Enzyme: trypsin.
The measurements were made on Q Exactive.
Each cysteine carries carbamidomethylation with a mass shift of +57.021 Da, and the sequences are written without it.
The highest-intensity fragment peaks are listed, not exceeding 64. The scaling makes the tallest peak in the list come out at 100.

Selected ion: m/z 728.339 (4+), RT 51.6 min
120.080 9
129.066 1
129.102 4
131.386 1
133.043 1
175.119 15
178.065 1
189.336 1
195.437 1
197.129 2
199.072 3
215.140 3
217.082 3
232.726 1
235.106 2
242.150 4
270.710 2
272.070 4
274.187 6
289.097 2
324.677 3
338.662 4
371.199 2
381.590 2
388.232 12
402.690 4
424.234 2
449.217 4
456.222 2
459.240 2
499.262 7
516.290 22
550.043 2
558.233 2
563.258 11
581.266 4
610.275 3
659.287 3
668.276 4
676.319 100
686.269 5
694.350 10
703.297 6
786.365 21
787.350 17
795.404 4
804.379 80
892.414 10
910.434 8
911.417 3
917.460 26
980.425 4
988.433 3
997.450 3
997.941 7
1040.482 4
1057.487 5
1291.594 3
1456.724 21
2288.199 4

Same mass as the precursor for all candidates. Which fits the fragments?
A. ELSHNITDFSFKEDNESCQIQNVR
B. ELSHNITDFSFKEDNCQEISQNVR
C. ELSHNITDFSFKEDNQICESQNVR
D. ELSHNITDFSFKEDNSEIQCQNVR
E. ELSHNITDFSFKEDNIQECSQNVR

Selected: D, ELSHNITDFSFKEDNSEIQCQNVR. Count of matched b and y ions: 13 for A, 10 for B, 10 for C, 17 for D and 10 for E.

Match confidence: confident
Interpreted peaks:
* 676.32 = y5
* 804.38 = y6
* 917.46 = y7
* 516.29 = y4
* 787.35 = y6-NH3
* 175.12 = y1
* 388.23 = y3
* 563.26 = b5-H2O
* 694.35 = b6
* 892.41 = b8-H2O
* 120.08 = immonium F
* 910.43 = b8
* 499.26 = y4-NH3
* 274.19 = y2
* 1057.49 = b9
* 338.66 = y5^2+
* 581.27 = b5
* 1040.48 = b9-NH3
* 242.15 = IQ internal
* 449.22 = b4-H2O
* 795.40 = b7
* 402.69 = y6^2+
* 1291.59 = b11
* 988.43 = b17-H2O^2+
* 217.08 = TD internal
* 659.29 = y5-NH3
* 997.45 = b17^2+
* 199.07 = TD-H2O internal
* 215.14 = a2
* 371.20 = y3-NH3
* 289.10 = QC internal
* 459.24 = y7^2+
* 235.11 = FS internal
* 133.04 = immonium C(cam)